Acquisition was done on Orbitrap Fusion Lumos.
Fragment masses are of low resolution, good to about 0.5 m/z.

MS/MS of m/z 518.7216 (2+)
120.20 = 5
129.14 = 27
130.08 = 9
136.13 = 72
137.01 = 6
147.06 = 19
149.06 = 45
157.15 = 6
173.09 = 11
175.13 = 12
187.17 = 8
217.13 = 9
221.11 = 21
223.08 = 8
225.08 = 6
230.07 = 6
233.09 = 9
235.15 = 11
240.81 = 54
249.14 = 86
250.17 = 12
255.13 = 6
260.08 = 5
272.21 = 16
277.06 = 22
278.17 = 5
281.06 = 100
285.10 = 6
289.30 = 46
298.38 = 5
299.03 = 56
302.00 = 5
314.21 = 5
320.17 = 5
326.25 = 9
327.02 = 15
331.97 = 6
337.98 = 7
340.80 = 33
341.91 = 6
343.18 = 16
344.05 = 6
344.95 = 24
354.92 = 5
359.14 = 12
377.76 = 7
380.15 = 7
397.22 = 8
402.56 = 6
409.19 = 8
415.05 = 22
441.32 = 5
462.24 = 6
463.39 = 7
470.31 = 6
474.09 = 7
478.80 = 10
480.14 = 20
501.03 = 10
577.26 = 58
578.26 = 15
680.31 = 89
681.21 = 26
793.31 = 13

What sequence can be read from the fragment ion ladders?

Precursor neutral mass is 1035.429 Da (m/z 518.7216, charge state 2+).

y ions read from the C-terminal end; the starting point is water plus a proton (19.018):
y1 175.13: +156.11 = R
y2 272.21: +97.08 = P
y3 343.18: +70.97 = A
y4 480.14: +136.96 = H
y5 577.26: +97.12 = P
y6 680.31: +103.05 = C
y7 793.31: +113.00 = L/I
MH+ - last y ion: 243.13 = a gap that fits D + K/Q, or E + N, or G + W, or R + S (order open)

Combined: [243.13 Da]LCPHAPR. These steps give only the mass of each gap. L = Leu or Ile.

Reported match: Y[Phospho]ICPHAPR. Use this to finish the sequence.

Gap 243.13 -> Y[Phospho] (243.030)
Total: 1035.436 Da calculated, 1035.429 Da from the precursor.

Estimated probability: 0.90
Annotation:
| m/z | ion |
|---|---|
| 157.15 | y(1)-H2O+ |
| 175.13 | y(1)+ |
| 240.81 | y(4)++ |
| 255.13 | y(2)-NH3+ |
| 272.21 | y(2)+ |
| 289.30 | y(5)++ |
| 326.25 | y(3)-NH3+ |
| 340.80 | y(6)++ |
| 343.18 | y(3)+ |
| 397.22 | y(7)++ |
| 462.24 | y(4)-H2O+ |
| 480.14 | y(4)+ |
| 577.26 | y(5)+ |
| 578.26 | y(5)+ 13C |
| 680.31 | y(6)+ |
| 681.21 | y(6)+ 13C |
| 793.31 | y(7)+ |